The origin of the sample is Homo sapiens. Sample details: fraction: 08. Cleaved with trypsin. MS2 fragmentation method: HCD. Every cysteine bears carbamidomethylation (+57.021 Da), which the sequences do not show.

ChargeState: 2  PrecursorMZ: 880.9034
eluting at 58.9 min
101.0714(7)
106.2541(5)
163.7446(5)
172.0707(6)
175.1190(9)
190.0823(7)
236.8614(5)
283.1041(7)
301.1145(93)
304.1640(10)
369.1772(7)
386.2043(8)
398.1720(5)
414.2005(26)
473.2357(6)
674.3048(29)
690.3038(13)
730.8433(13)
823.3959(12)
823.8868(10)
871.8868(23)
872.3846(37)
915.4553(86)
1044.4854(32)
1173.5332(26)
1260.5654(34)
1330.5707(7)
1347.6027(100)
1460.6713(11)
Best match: N(+0.98)GQISSEEPKQEEER
Estimated confidence: likely, 65%
Also possible: NGQ(+0.98)ISSEEPKQEEER, unlikely, 30%
Too few site-determining ions to place the modification firmly.
Protein match: Caldesmon (CALD1, Q05682)
Protein positions: 230-244
Species: Homo sapiens
Matched peaks for the leading candidate:
101.0714(7) "immonium Q"
106.2541(5) "none"
163.7446(5) "none"
172.0707(6) "none"
175.1190(9) "y1"
190.0823(7) "none"
236.8614(5) "none"
283.1041(7) "b3-H2O"
301.1145(93) "b3"
304.1640(10) "y2"
369.1772(7) "none"
386.2043(8) "a4"
398.1720(5) "none"
414.2005(26) "b4"
473.2357(6) "none"
674.3048(29) "y11++"
690.3038(13) "y5"
730.8433(13) "y12++"
823.3959(12) "y14++"
823.8868(10) "none"
871.8868(23) "prec-H2O++"
872.3846(37) "prec-NH3++"
915.4553(86) "y7"
1044.4854(32) "y8"
1173.5332(26) "y9"
1260.5654(34) "y10"
1330.5707(7) "y11-NH3"
1347.6027(100) "y11"
1460.6713(11) "y12"